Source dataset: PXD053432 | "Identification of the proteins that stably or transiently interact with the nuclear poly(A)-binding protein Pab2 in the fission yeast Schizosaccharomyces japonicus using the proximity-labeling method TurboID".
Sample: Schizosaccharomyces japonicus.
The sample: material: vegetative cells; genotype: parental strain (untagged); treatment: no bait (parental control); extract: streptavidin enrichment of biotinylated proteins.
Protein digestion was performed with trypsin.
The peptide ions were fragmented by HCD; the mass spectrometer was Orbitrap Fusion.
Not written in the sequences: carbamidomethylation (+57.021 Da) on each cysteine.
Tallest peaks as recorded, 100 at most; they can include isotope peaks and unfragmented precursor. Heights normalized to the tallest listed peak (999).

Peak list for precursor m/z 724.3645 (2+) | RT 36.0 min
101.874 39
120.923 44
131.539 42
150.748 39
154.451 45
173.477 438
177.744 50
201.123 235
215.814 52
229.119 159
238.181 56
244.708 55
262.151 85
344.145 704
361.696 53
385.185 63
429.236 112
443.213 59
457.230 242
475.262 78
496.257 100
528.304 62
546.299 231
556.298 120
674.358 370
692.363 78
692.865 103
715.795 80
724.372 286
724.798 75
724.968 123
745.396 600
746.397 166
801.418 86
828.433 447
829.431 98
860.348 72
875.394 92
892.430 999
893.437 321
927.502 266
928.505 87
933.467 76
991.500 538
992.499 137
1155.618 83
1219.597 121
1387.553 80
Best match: DIDLVM[Oxidation]AQANVSR (0.99)
PTMs: oxidation on M6 | Mass error: +0.5 ppm | Intensity explained: 76% | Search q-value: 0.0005 | Protein: Nascent polypeptide-associated complex subunit alpha (egd2, B6JYI0) | Organism: Schizosaccharomyces japonicus | Observed mass: 1446.714 Da | Order not fixed by the main ion series: D1-I2, N10-V11, S12-R13
Fragment matches: 201.123 [a2] | 229.119 [b2] | 262.151 [y2] | 344.145 [b3] | 385.185 [AQAN internal] | 429.236 [a4] | 457.230 [b4] | 475.262 [y4] | 496.257 [y9^2] | 528.304 [a5] | 546.299 [y5] | 556.298 [b5] | 674.358 [y6] | 692.363 [parent-64^2] | 692.865 [parent-64^2 iso1] | 745.396 [y7] | 746.397 [y7 iso1] | 828.433 [y8-64] | 829.431 [y8-64 iso1] | 892.430 [y8] | 893.437 [y8 iso1] | 927.502 [y9-64] | 928.505 [y9-64 iso1] | 991.500 [y9] | 992.499 [y9 iso1] | 1155.618 [y11-64]